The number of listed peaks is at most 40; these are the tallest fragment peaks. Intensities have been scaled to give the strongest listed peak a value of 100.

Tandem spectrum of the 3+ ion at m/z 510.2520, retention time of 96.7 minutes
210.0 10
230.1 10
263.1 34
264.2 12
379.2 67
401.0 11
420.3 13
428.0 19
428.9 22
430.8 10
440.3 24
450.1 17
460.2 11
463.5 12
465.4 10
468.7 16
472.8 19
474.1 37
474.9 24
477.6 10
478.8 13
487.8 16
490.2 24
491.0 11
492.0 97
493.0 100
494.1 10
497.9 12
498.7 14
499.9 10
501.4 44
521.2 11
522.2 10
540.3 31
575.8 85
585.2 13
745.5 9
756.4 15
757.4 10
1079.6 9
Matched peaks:
mz,ion
230.1,b2
379.2,y3
440.3,b7^2
450.1,y4
472.8,y8^2
521.2,y5
540.3,b9^2
575.8,b10^2
585.2,b5
1079.6,b9
What it could be:
  DNILEFFEAAGFR, probability 90%
PTMs: none | Cleavages seen: 6 of 12 | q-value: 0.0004 | Precursor neutral mass: 1527.734 Da

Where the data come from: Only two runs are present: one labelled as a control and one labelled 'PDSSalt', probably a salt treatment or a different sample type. Protein cleavage by trypsin. Fragment ions were generated by CID. Low-resolution MS/MS; allow 0.5 m/z on fragment masses.